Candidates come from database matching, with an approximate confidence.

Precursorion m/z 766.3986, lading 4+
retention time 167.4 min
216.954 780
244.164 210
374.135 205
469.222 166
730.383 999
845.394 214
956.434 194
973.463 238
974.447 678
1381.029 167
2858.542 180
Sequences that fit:
#1 LAAEFSPEELAQYILTLTVQDPEM(ox)LPK (60%)
Measured neutral mass: 3061.565 Da
Peaks accounted for: [(244.164, "y2+ +PK"), (730.383, "y6+"), (973.463, "y8+ +QD"), (845.394, "b8+"), (974.447, "b9+ +E"), (956.434, "b9-H2O+"), (374.135, "int PEM(ox)")]

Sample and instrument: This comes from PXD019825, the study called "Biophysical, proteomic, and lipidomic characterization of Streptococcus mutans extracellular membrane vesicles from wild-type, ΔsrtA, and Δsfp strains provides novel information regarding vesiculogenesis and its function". The sample under study is from Streptococcus mutans serotype C. Sample conditions: material: cytoplasmic membrane; medium: Terleckyj defined medium; genotype: srtA deletion. Protease for the digest: trypsin. Mass spectrometer: Q Exactive HF.